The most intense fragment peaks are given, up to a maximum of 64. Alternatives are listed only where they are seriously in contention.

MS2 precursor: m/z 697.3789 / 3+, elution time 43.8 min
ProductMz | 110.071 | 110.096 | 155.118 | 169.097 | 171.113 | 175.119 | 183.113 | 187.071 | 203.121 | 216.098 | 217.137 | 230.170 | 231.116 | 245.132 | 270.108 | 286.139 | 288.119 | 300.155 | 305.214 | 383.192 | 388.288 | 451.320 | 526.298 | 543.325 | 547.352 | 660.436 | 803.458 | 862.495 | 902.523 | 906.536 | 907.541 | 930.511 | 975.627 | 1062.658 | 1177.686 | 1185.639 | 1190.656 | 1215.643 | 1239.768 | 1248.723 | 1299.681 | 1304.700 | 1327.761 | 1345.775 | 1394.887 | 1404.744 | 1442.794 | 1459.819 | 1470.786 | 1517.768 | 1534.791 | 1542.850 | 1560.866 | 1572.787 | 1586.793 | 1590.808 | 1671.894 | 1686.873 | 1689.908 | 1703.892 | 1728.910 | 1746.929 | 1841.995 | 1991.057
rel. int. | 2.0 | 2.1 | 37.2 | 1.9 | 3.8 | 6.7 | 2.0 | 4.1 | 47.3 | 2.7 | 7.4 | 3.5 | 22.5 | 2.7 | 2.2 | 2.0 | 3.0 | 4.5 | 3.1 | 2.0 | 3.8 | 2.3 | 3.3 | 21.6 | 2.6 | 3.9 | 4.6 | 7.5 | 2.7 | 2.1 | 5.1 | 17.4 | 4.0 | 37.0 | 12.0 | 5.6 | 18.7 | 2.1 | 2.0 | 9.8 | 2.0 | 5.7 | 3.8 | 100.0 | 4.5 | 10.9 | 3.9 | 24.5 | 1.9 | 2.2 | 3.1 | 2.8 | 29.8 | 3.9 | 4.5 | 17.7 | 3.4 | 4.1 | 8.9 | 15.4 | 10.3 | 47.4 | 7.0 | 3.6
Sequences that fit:
  VMLGETNPADSK[TMTpro]PGTIR: 99%
Modifications: a TMTpro tag on K12
Molecular formula: C83[13C]7H153N23[15N]2O29S
Calculated monoisotopic mass: 2089.1162 Da
Precursor error: -0.6 ppm
Cleavages seen: 13 of 16
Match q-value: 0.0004
Observed mass: 2089.115 Da
Order not shown by the fragments: P13-I16
Peak labels: [(169.097, "int. PA"), (171.113, "int. LG"), (175.119, "y1"), (187.071, "int. GE"), (203.121, "a2"), (216.098, "int. TN"), (217.137, "int. ML-CO"), (231.116, "b2"), (245.132, "int. ML"), (270.108, "int. GET-H2O"), (288.119, "int. GET"), (300.155, "int. LGE"), (305.214, "intact tag"), (526.298, "y5-NH3"), (543.325, "y5"), (803.458, "int. PADSK[TMTpro]"), (930.511, "y15 2+"), (975.627, "y6"), (1062.658, "y7"), (1177.686, "y8"), (1248.723, "y9"), (1327.761, "y10-H2O"), (1345.775, "y10"), (1442.794, "y11-NH3"), (1459.819, "y11"), (1542.850, "y12-H2O"), (1560.866, "y12"), (1671.894, "y13-H2O"), (1689.908, "y13"), (1728.910, "y14-H2O"), (1746.929, "y14"), (1841.995, "y15-H2O"), (1991.057, "y16")]

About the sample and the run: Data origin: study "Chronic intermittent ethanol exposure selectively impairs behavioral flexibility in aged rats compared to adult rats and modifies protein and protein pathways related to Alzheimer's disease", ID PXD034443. The sample was prepared from Rattus norvegicus. Sample conditions: material: hippocampus; time: young adult (8 weeks old at start); tmt mix: ethanol gavage and water gavage rats; fraction: 22. The peptides result from digestion with trypsin. Instrument | Q Exactive HF.